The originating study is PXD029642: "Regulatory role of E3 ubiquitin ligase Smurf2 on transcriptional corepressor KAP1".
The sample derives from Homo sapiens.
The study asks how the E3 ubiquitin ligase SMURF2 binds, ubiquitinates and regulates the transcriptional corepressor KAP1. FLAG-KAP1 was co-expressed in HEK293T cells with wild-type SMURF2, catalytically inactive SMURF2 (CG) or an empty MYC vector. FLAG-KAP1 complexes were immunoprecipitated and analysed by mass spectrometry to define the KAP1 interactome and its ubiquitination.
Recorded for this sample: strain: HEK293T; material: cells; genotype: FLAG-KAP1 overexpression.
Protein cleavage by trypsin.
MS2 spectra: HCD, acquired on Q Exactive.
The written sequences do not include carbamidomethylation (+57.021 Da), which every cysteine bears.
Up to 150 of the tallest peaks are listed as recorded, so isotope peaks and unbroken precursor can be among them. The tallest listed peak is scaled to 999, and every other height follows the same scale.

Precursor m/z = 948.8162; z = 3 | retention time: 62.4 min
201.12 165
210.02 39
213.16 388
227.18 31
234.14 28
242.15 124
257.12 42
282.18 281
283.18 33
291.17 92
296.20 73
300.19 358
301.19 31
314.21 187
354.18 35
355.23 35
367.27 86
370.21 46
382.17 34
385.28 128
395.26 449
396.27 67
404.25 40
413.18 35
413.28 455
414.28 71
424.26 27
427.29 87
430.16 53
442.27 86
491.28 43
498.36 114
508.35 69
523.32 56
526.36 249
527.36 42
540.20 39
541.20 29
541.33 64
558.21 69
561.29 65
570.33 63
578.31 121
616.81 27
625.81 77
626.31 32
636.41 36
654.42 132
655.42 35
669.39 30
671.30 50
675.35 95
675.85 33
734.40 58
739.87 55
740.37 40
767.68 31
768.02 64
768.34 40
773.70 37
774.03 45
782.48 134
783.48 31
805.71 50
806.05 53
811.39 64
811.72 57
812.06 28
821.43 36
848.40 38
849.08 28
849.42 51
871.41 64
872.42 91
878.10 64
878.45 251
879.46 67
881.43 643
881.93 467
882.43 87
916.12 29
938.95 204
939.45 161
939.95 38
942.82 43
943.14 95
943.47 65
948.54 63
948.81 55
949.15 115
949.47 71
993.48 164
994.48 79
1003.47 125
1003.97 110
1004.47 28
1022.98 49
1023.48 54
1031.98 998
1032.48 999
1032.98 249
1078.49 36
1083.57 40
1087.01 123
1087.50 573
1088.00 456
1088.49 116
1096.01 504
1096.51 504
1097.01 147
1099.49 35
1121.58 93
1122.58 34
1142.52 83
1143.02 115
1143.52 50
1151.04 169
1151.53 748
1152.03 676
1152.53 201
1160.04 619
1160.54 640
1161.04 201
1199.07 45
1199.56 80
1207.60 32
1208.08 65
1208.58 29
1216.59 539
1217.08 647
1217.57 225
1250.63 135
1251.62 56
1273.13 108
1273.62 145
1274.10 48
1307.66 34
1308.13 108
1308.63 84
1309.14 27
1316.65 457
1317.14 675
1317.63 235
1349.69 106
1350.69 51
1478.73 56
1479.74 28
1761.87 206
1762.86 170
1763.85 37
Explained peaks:
234.14,y2
291.17,y3
404.25,y4
491.28,y5
578.31,y6
734.40,y8
821.43,y9
878.45,y10
993.48,y11
1121.58,y12
561.29,y12^2
1250.63,y13
625.81,y13^2
1349.69,y14
675.35,y14^2
1478.73,y15
739.87,y15^2
1761.87,y17
881.43,y17^2
938.95,y18^2
1003.47,y19^2
1031.98,y20^2
1096.01,y21^2
1160.04,y22^2
1216.59,y23^2
1273.13,y24^2
849.08,y24^3
1316.65,y25^2
213.16,b2
300.19,b3
413.28,b4
526.36,b5
654.42,b6
782.48,b7
1083.57,b10
616.81,y13-H2O^2
872.42,y17-H2O^2
1022.98,y20-H2O^2
1087.01,y21-H2O^2
1087.50,y21-NH3^2
1151.04,y22-H2O^2
1151.53,y22-NH3^2
1308.13,y25-NH3^2
282.18,b3-H2O
395.26,b4-H2O
508.35,b5-H2O
636.41,b6-H2O
385.28,a4
498.36,a5
943.14,p-NH3^3
948.81,p^3
201.12,int(IS)
227.18,int(LL)
242.15,int(LQ)
257.12,int(QQ)
296.20,int(ISL-H2O)
314.21,int(ISL)
355.23,int(LLQ)
370.21,int(LQQ)
413.18,int(PWE)
427.29,int(ISLL)
430.16,int(QGED)
442.27,int(SLLQ)
283.18,b3-H2O M+1
301.19,b3 M+1
396.27,b4-H2O M+1
414.28,b4 M+1
527.36,b5 M+1
626.31,y13^2 M+1
655.42,b6 M+1
675.85,y14^2 M+1
783.48,b7 M+1
849.42,y24^3 M+1
879.46,y10 M+1
881.93,y17^2 M+1
882.43,y17^2 M+2
939.45,y18^2 M+1
939.95,y18^2 M+2
943.47,p-NH3^3 M+1
994.48,y11 M+1
1003.97,y19^2 M+1
1004.47,y19^2 M+2
1023.48,y20-H2O^2 M+1
1032.48,y20^2 M+1
1032.98,y20^2 M+2
1088.00,y21-NH3^2 M+1
1088.49,y21-NH3^2 M+2
1096.51,y21^2 M+1
1097.01,y21^2 M+2
1122.58,y12 M+1
1152.03,y22-NH3^2 M+1
1152.53,y22-NH3^2 M+2
1160.54,y22^2 M+1
1161.04,y22^2 M+2
1217.08,y23^2 M+1
1251.62,y13 M+1
1308.63,y25-NH3^2 M+1
1317.14,y25^2 M+1
1350.69,y14 M+1
1479.74,y15 M+1
1762.86,y17 M+1
Plausible peptides:
#1 VISLLQQGEDPWEVEKDGSGVSSLGSK - 0.99
Explained intensity: 87%
Cleavages seen: 22 of 26
Protein: Zinc finger protein 354A (ZNF354A, O60765)
Residues: 62-88
Organism: Homo sapiens
Residues whose order the peaks leave open: V1-I2, P11-W12, G20-V21, S26-K27